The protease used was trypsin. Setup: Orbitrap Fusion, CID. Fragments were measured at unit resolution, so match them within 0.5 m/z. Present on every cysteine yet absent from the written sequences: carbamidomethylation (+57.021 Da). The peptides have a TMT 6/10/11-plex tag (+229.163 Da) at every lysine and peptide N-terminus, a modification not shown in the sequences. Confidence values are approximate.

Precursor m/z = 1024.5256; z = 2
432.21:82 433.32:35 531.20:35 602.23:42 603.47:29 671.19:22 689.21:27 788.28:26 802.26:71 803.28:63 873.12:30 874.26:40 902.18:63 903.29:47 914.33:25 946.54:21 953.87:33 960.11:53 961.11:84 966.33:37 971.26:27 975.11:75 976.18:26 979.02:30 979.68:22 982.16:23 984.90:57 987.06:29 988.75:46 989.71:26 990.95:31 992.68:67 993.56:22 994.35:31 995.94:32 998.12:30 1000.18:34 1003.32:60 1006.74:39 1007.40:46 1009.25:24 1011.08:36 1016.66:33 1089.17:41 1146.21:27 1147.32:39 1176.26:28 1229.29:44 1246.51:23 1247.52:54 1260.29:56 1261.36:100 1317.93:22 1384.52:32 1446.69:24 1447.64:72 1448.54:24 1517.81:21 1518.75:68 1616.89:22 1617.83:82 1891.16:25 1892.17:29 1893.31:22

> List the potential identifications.
SDVASVNWSAPSQAFPR
Estimated confidence: secure, 99%
Other possibilities: n/a

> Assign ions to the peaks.
432.21 (b2), 531.20 (b3), 602.23 (b4), 671.19 (b5-H2O), 689.21 (b5), 788.28 (b6), 802.26 (y7), 873.12 (y8), 902.18 (b7), 903.29 (b7 isotope), 960.11 (y9), 1146.21 (y10), 1246.51 (b10), 1260.29 (y11), 1446.69 (y13), 1517.81 (y14), 1616.89 (y15)